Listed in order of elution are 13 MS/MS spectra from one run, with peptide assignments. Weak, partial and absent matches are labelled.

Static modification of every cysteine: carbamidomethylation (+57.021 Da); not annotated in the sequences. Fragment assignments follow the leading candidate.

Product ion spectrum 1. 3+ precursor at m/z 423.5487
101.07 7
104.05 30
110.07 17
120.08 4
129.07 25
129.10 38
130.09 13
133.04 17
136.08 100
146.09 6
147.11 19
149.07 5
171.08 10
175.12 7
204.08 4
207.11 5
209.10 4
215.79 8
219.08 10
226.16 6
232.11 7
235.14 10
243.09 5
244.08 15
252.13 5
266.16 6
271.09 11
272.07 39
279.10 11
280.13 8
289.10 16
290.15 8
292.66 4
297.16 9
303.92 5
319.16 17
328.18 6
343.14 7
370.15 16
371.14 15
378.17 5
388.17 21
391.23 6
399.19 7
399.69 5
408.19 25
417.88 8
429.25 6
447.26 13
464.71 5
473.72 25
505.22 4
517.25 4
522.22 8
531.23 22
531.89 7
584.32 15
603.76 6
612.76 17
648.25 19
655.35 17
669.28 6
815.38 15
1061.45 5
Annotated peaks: 104.05 [imm M] | 136.08 [imm Y] | 175.12 [y1] | 290.15 [y2] | 505.22 [y8-H2O++]
Ranked matches:
1) KIEAYMKDDR - toss-up
2) AAQTSVAYGCIK - long shot
Another sequence also explains some of the peaks.
Neutral mass: 1267.624 Da

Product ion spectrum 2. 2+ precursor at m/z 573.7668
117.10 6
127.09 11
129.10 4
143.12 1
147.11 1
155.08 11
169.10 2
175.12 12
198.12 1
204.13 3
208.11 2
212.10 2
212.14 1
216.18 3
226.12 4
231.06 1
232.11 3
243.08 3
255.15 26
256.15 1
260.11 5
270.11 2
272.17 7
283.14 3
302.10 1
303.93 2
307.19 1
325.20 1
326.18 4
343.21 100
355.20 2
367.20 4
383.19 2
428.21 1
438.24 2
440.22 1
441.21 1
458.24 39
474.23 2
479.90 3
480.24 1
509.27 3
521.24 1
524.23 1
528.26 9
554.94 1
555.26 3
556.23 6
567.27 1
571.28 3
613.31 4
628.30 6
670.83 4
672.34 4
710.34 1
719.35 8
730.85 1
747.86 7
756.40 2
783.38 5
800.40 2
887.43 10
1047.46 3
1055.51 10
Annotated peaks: 129.10 [y1-H2O] | 147.11 [y1] | 204.13 [y2] | 232.11 [a2] | 260.11 [b2] | 367.20 [y3] | 438.24 [y4] | 509.27 [y5] | 524.23 [y9++] | 672.34 [y6] | 800.40 [y7] | 887.43 [y8] | 1047.46 [y9]
Ranked matches:
1) VCSQYAAYGK - very likely
PTMs: only the fixed ones | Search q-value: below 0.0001 | Neutral mass: 1145.519 Da

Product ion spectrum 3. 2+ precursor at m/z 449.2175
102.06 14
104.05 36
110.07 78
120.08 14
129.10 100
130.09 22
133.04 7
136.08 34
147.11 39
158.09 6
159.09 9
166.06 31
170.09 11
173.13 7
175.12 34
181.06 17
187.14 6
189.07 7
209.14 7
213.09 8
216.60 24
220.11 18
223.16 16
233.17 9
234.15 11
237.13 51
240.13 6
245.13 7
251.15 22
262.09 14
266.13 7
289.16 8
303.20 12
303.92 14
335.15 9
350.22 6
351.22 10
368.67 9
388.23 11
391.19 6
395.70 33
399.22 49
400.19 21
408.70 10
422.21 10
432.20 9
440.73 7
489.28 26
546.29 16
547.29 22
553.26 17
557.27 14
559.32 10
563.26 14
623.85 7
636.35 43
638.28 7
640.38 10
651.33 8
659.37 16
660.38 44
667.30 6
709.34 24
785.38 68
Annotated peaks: 104.05 [imm M] | 120.08 [imm F] | 158.09 [y1-NH3] | 175.12 [y1] | 262.09 [b2] | 289.16 [y2] | 388.23 [y3] | 489.28 [y4] | 636.35 [y5]
Ranked matches:
1) NM(ox)FTVNR - near certain
PTMs: oxidation on M2 | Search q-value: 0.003 | Neutral mass: 896.420 Da

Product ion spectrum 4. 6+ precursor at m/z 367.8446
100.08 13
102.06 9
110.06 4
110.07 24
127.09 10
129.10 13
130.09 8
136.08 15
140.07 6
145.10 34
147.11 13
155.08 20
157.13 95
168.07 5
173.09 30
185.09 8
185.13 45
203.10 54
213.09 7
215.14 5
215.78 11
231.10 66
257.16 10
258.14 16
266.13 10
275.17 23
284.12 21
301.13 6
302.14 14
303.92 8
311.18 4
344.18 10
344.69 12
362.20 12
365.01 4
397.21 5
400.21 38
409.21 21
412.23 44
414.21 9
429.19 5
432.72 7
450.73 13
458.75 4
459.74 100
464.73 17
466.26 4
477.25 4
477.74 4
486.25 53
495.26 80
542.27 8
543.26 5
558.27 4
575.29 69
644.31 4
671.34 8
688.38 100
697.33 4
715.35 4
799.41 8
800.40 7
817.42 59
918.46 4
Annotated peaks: 110.07 [imm H] | 127.09 [b2-NH3++] | 129.10 [y1-H2O] | 130.09 [y1-NH3] | 147.11 [y1] | 311.18 [b5++] | 365.01 [precursor-NH3^6]
Ranked matches:
1) LRHDVMAHVHTFGHCCPK - toss-up
Neutral mass: 2201.024 Da
Probably co-isolated: LATELYHQK, 3+, precursor 368.20. Ions: 185.13 [b2] | 275.17 [y2] | 412.23 [y3] | 575.29 [y4] | 688.38 [y5] | 817.42 [y6] | 918.46 [y7]

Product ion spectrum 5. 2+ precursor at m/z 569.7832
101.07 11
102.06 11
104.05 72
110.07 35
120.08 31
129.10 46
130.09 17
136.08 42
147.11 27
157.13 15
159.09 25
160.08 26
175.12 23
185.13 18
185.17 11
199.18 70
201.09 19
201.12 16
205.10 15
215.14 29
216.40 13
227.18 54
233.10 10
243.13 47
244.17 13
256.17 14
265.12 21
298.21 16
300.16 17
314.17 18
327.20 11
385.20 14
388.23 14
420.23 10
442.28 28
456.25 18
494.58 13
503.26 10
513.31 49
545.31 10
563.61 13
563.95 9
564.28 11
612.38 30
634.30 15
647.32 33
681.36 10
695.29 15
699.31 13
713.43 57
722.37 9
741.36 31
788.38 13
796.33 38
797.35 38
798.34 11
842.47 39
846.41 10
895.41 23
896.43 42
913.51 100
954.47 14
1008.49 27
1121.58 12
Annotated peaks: 102.06 [imm E] | 104.05 [imm M] | 136.08 [imm Y] | 175.12 [y1] | 215.14 [a2] | 243.13 [b2] | 388.23 [y4] | 503.26 [y5] | 634.30 [y6] | 797.35 [y7] | 896.43 [y8]
Ranked matches:
1) IEVYMDGGVR - near certain
PTMs: none | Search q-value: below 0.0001 | Neutral mass: 1137.552 Da
Probably co-isolated: MTESHLLVTCDCLK, 3+, precursor 569.60. Ions: 147.11 [y1] | 233.10 [b2] | 420.23 [y3] | 695.29 [y5] | 699.31 [b6] | 796.33 [y6] | 1008.49 [y8]

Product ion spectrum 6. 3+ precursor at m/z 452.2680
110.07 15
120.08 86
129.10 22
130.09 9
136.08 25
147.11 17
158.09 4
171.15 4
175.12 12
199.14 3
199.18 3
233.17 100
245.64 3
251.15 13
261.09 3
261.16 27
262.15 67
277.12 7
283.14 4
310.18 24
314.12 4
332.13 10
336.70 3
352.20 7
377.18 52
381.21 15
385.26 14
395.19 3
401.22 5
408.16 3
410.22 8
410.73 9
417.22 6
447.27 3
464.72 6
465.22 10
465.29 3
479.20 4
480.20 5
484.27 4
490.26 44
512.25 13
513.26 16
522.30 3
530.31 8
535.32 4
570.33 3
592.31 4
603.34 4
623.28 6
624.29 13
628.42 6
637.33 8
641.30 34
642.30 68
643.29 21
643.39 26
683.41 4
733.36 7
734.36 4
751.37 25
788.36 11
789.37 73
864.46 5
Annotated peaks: 110.07 [imm H] | 120.08 [imm F] | 129.10 [y1-H2O] | 130.09 [y1-NH3] | 147.11 [y1] | 336.70 [y5++] | 410.73 [b8++] | 484.27 [b9++] | 535.32 [y4] | 570.33 [b6] | 683.41 [b7]
Ranked matches:
1) GGDKVLLHFIQK - very likely
PTMs: none | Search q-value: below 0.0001 | Neutral mass: 1353.782 Da
Probably co-isolated: LFEMAYK, 2+, precursor 451.23. Ions: 261.16 [b2] | 310.18 [y2] | 381.21 [y3] | 512.25 [y4] | 641.30 [y5] | 788.36 [y6]

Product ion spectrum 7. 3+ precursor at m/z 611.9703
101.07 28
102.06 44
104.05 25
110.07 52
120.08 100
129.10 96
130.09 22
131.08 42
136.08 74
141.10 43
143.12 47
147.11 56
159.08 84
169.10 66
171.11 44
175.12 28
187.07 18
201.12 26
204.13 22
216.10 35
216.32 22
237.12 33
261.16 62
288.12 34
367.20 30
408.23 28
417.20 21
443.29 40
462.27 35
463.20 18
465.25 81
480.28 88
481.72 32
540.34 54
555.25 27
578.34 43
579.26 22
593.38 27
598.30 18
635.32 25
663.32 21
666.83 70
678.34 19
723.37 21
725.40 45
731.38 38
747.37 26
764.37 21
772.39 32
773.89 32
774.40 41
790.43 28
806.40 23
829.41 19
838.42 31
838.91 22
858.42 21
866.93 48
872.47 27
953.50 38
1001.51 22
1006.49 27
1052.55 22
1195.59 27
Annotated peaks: 102.06 [imm E] | 110.07 [imm H] | 120.08 [imm F] | 129.10 [y1-H2O] | 130.09 [y1-NH3] | 131.08 [y3++] | 143.12 [int. IG-CO] | 147.11 [y1] | 159.08 [b2] | 171.11 [int. IG] | 187.07 [int. GE] | 204.13 [y2] | 261.16 [y3] | 288.12 [b3] | 408.23 [y4] | 417.20 [b8++] | 465.25 [y5] | 481.72 [b9++] | 555.25 [b10++] | 578.34 [y6] | 598.30 [y11++] | 666.83 [y12++] | 723.37 [y13++] | 725.40 [y7] | 773.89 [y14++] | 774.40 [y14++ isotope] | 829.41 [y15-H2O++] | 838.42 [y15++] | 858.42 [y16-NH3++] | 866.93 [y16++] | 872.47 [y8] | 1001.51 [y9] | 1195.59 [y11]
Ranked matches:
1) TGETIHGHEFFIGFGGK - near certain
PTMs: none | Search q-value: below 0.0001 | Neutral mass: 1832.889 Da

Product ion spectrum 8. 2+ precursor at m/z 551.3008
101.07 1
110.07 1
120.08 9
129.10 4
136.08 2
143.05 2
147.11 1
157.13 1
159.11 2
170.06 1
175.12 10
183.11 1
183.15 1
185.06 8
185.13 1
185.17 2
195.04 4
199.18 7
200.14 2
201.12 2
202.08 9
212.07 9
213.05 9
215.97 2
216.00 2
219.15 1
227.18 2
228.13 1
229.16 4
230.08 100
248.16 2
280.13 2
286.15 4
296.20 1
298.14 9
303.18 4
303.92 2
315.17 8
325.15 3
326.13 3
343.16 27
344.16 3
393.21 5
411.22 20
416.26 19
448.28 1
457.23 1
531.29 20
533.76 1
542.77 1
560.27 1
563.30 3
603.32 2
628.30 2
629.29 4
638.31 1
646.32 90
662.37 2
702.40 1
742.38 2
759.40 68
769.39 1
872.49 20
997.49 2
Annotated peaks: 101.07 [imm Q] | 175.12 [y1] | 200.14 [a2] | 228.13 [b2] | 315.17 [a3] | 325.15 [b3-H2O] | 326.13 [b3-NH3] | 343.16 [b3] | 416.26 [y3]
Ranked matches:
1) INDLETQLR - likely
2) INDLETLQR - long shot
Two adjacent residues could be the other way round.
Neutral mass: 1100.587 Da
Probably co-isolated: DNLIDDLQR, 2+, precursor 551.28. Ions: 230.08 [b2] | 303.18 [y2] | 531.29 [y4] | 646.32 [y5] | 759.40 [y6] | 872.49 [y7]

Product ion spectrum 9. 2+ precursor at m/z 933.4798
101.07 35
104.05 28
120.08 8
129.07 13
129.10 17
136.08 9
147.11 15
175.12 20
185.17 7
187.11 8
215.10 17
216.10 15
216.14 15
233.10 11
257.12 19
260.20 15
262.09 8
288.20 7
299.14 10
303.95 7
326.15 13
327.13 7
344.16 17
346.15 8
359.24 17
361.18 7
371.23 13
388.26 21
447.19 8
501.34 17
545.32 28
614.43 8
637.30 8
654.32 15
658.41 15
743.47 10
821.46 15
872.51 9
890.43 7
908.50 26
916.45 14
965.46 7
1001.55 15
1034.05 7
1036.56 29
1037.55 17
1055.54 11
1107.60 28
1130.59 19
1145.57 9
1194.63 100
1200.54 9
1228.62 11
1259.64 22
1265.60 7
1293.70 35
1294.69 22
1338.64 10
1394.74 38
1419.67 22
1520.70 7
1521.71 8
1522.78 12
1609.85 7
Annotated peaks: 101.07 [a2] | 129.07 [b2] | 136.08 [imm Y] | 175.12 [y1] | 187.11 [int. VS] | 216.10 [int. QS] | 257.12 [b3] | 288.20 [y2] | 326.15 [b4-H2O] | 327.13 [b4-NH3] | 344.16 [b4] | 359.24 [y3] | 545.32 [y4] | 654.32 [b7-H2O] | 658.41 [y5] | 821.46 [y6] | 908.50 [y7] | 1036.56 [y8] | 1107.60 [y9] | 1194.63 [y10] | 1293.70 [y11] | 1394.74 [y12] | 1522.78 [y13] | 1609.85 [y14]
Ranked matches:
1) GAQSQTVSAQSYIWALR - near certain
PTMs: none | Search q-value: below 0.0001 | Neutral mass: 1864.945 Da
Probably co-isolated: VDMTCEEEEELLQLK, 2+, precursor 933.43. Ions: 147.11 [y1] | 215.10 [b2] | 260.20 [y2] | 346.15 [b3] | 388.26 [y3] | 447.19 [b4] | 501.34 [y4] | 743.47 [y6] | 872.51 [y7] | 1001.55 [y8] | 1259.64 [y10] | 1419.67 [y11]

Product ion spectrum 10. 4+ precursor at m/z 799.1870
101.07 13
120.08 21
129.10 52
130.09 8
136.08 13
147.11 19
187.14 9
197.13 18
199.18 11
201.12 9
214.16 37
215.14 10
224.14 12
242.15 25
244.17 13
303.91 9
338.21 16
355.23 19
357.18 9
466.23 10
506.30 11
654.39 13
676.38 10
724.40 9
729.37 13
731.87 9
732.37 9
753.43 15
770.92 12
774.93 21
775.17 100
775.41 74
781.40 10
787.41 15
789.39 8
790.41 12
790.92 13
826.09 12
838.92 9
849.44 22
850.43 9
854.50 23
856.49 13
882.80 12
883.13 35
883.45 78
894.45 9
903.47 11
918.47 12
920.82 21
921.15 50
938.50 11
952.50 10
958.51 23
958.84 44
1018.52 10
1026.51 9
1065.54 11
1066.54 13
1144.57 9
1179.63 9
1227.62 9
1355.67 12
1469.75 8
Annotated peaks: 129.10 [y1-H2O] | 130.09 [y1-NH3] | 136.08 [imm Y] | 147.11 [y1] | 244.17 [y2] | 506.30 [b4] | 654.39 [y6] | 676.38 [y13++] | 854.50 [y8] | 856.49 [b8]
Ranked matches:
1) KYTLPPGVDPTLVSSSLSPEGTLTVEAPLPK - toss-up
Neutral mass: 3192.719 Da

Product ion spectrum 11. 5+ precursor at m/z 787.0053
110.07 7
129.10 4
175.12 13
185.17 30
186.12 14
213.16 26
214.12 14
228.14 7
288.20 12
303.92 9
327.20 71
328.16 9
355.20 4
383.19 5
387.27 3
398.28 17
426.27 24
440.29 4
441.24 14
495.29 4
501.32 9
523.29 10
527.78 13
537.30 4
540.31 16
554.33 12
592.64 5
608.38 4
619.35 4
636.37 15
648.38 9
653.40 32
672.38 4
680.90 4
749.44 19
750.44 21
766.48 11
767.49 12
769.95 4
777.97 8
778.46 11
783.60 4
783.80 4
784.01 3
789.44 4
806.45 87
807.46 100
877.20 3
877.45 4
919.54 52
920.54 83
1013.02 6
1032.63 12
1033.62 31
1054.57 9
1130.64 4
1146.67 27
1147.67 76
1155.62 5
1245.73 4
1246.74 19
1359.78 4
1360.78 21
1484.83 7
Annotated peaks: 110.07 [imm H] | 129.10 [y1-H2O] | 527.78 [y10++] | 783.60 [precursor-NH3^5] | 783.80 [precursor-NH3^5 isotope] | 1013.02 [y18++] | 1054.57 [y10] | 1155.62 [y11]
Ranked matches:
1) QEAVFEILDKPGETHVIPYEMLHVTPPMSAPDVLK - toss-up
Neutral mass: 3929.990 Da
Probably co-isolated: VINVNLIGTFNVIR, 2+, precursor 786.47. Ions: 175.12 [y1] | 213.16 [b2] | 288.20 [y2] | 327.20 [b3] | 387.27 [y3] | 426.27 [b4] | 501.32 [y4] | 540.31 [b5] | 648.38 [y5] | 653.40 [b6] | 766.48 [b7] | 806.45 [y7] | 919.54 [y8] | 1032.63 [y9] | 1146.67 [y10] | 1245.73 [y11] | 1359.78 [y12]

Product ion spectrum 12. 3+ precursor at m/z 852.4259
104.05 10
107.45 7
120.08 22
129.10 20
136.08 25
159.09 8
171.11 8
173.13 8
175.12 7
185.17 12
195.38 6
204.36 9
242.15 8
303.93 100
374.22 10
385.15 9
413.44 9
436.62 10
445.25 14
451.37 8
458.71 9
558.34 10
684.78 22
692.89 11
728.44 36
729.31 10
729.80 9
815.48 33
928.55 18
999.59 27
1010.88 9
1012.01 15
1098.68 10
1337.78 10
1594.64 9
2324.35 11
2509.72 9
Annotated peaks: 120.08 [imm F] | 136.08 [imm Y] | 175.12 [y1] | 242.15 [int. AAV] | 374.22 [y3] | 445.25 [y4] | 558.34 [y5] | 728.44 [y7] | 815.48 [y8] | 928.55 [y9] | 999.59 [y10] | 1098.68 [y11]
Ranked matches:
1) YCTFNDDIQGTAAVALSGLLAAQR - very likely
PTMs: only the fixed ones | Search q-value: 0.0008 | Neutral mass: 2554.256 Da

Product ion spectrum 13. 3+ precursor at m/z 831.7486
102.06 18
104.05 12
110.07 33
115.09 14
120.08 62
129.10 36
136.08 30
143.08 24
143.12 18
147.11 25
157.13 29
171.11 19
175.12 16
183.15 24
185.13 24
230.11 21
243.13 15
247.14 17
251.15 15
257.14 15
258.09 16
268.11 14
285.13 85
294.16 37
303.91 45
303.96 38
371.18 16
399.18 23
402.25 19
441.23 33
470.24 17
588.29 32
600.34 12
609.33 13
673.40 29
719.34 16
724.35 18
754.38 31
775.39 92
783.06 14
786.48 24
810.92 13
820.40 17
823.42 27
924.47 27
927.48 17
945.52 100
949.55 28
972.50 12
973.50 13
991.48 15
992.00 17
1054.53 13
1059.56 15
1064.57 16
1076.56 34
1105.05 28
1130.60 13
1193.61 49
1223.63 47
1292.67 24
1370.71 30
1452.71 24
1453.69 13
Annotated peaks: 102.06 [imm E] | 110.07 [imm H] | 120.08 [imm F] | 129.10 [y1-H2O] | 147.11 [y1] | 257.14 [a2] | 285.13 [b2] | 371.18 [a3] | 399.18 [b3] | 991.48 [y17++] | 1059.56 [y9] | 1105.05 [y19++] | 1130.60 [y10]
Ranked matches:
1) FHNLEGFLEEFADIAKEDQIK - very likely
PTMs: none | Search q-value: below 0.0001 | Neutral mass: 2492.224 Da
Probably co-isolated: LPCVEDYLSAILNR, 2+, precursor 831.93. Ions: 175.12 [y1] | 402.25 [y3] | 470.24 [b4] | 673.40 [y6] | 786.48 [y7] | 949.55 [y8] | 1064.57 [y9] | 1193.61 [y10] | 1292.67 [y11] | 1452.71 [y12]

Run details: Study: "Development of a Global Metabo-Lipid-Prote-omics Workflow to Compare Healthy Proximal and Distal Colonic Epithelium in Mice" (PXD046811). The analysed material came from Mus musculus. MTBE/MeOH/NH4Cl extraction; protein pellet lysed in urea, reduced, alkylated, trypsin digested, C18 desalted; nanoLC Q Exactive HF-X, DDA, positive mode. Sample conditions: genotype: wild type; health: healthy. For digestion, trypsin was used. Data were collected with HCD fragmentation on Q Exactive HF-X.